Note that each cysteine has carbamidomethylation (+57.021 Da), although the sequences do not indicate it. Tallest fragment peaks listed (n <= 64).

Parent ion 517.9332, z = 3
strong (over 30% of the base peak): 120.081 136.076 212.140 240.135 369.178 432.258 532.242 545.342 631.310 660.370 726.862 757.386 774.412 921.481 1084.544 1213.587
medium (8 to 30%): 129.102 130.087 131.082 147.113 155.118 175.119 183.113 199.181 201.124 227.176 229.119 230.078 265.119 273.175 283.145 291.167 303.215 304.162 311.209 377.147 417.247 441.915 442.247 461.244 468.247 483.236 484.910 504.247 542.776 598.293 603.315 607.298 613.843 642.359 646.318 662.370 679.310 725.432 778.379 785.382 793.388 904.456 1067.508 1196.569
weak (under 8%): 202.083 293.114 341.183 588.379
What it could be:
1) VAN(deam)S(ph)VILNN(deam)KNRK, 0.95
Modifications: deamidation on N3, phosphorylation on S4 and deamidation on N9; Molecular formula: C62H111N20O24P; Monoisotopic mass: 1550.7818 Da; Precursor mass error: -2.6 ppm; Matched intensity: 28%; Bond coverage: 7 of 12; Order taken from the database: A2-L7
Annotation: y(1) at 147.113, y(2) at 303.215, y(3) at 417.247, y(4) at 545.342, y(4)++ at 273.175, y(5) at 660.370, y(6) at 774.412, y(12)++ at 726.862, y(12)+++ at 484.910, b(7) at 778.379, y(1)-H2O at 129.102, y(1)-NH3 at 130.087, y(6)-NH3 at 757.386, y(11)-H3PO4++ at 642.359

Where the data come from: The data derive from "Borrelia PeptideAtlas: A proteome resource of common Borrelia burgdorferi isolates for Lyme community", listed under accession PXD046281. Biological source: Borreliella burgdorferi. Recorded for this sample: run type: fraction series; strain: B31-5A4; extract: total proteome, high pH reversed-phase fractionation; fraction: fraction 12.